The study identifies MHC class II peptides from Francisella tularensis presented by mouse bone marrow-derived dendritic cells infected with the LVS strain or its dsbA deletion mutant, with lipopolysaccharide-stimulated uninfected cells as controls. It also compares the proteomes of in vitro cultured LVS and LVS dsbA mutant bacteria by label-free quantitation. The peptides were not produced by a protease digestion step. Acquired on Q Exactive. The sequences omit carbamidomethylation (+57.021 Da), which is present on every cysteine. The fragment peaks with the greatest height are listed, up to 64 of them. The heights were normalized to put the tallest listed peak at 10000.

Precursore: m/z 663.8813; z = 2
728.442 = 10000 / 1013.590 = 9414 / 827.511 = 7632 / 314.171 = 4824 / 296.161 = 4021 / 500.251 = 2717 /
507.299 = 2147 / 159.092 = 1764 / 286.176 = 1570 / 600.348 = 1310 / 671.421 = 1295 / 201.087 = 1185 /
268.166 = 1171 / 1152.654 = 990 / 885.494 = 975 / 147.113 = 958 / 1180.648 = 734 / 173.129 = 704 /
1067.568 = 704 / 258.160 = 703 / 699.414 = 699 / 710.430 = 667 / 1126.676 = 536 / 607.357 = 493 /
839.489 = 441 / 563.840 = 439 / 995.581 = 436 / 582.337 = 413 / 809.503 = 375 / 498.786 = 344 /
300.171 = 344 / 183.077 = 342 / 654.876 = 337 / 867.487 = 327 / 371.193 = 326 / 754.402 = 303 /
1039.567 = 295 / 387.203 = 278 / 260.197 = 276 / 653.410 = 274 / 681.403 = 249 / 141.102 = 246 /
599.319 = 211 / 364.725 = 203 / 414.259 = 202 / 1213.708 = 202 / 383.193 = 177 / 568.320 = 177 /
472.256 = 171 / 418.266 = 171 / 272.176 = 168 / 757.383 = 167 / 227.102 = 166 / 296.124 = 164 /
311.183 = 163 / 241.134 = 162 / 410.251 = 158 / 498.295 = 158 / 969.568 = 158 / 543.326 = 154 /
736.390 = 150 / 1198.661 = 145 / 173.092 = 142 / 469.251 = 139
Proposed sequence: [Acetyl]-ASIWVGPRGTIK
Probability correct: 0.99
Modified residues: acetylation on the N-terminus | Monoisotopic mass: 1325.7456 Da | Error: +1.9 ppm | Intensity explained: 86% | Bonds covered: 9 of 11 | Measured neutral mass: 1325.748 Da | Order taken from the database: P7-R8, G9-T10
What each peak is:
147.113,y1
159.092,imm. W
173.092,a2
183.077,b2-H2O
201.087,b2
260.197,y2
272.176,internal-IW-CO
286.176,a3
296.161,b3-H2O
300.171,internal-IW
311.183,internal-GPR
314.171,b3
364.725,y7²⁺
387.203,internal-SIW
410.251,internal-VGPR
414.259,y8²⁺
418.266,y4
472.256,a4
498.295,y9-H2O²⁺
498.786,y9-NH3²⁺
500.251,b4
507.299,y9²⁺
563.840,y10²⁺
599.319,b5
607.357,y11²⁺
653.410,y6-H2O
654.876,precursor-H2O²⁺
671.421,y6
710.430,y7-H2O
728.442,y7
809.503,y8-H2O
827.511,y8
995.581,y9-H2O
1013.590,y9
1039.567,a10
1067.568,b10
1126.676,y10
1152.654,a11
1180.648,b11
1213.708,y11